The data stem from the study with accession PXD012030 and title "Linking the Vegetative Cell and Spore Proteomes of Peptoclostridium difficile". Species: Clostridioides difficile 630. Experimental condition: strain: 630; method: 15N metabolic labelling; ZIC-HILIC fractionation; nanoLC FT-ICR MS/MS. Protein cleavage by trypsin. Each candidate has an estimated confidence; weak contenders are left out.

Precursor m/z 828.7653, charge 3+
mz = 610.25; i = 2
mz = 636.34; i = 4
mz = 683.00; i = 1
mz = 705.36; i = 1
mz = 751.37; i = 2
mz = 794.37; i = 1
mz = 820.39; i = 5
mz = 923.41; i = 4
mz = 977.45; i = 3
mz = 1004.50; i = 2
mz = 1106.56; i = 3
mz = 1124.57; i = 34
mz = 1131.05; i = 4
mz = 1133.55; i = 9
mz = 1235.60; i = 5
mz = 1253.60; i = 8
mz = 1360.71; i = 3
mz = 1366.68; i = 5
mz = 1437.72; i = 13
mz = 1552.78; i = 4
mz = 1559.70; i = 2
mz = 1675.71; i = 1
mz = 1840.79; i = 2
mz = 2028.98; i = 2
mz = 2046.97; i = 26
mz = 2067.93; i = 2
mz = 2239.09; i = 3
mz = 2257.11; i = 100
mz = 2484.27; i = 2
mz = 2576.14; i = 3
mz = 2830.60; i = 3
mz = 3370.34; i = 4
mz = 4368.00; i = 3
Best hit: VKPLPYAYDALEPYIDKETMK (prob. 90%)
PTMs: none
Precursor mass error: +3.3 ppm
Explained intensity: 82%
Backbone bonds with an ion: 9 of 20
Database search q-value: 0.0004
Source protein: Superoxide dismutase (sodA, Q186I6)
Protein positions: 34-54
Ion assignments: int. PYAYD = 610.25 | y5 = 636.34 | int. PLPYAY = 705.36 | y6 = 751.37 | y9-H2O = 1106.56 | y9 = 1124.57 | y10-H2O = 1235.60 | y10 = 1253.60 | b12 = 1360.71 | y11 = 1366.68 | y12 = 1437.72 | y13 = 1552.78 | y17-H2O = 2028.98 | y17 = 2046.97 | y19-H2O = 2239.09 | y19 = 2257.11 | prec = 2484.27